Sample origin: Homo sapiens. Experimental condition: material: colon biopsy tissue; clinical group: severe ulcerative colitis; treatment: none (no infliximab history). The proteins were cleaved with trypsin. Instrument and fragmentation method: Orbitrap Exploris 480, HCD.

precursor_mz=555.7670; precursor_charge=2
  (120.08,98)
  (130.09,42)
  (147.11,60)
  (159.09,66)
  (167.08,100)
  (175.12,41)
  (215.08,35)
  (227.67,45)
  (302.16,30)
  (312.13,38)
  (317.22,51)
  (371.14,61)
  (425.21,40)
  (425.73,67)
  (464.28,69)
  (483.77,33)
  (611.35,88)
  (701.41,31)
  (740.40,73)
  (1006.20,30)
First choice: [Gln->pyro-Glu]-QMQEFFGLK
Probability correct: 99%
Could also be: n/a
Modified residues: cyclisation to pyroglutamate on the N-terminus
Share of listed intensity explained: 59%
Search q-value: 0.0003
Protein match: Interstitial collagenase (MMP1, P03956)
Organism: Homo sapiens
Neutral mass: 1109.519 Da
Residues whose order the peaks leave open: Q1-Q3, G7-L8
Fragment matches:
- imm. F, 120.08
- y5, 611.35
- y6, 740.40
- y4, 464.28
- y7-18^2+, 425.73
- b3, 371.14
- y1, 147.11
- y3, 317.22
- y1-17, 130.09
- a2, 215.08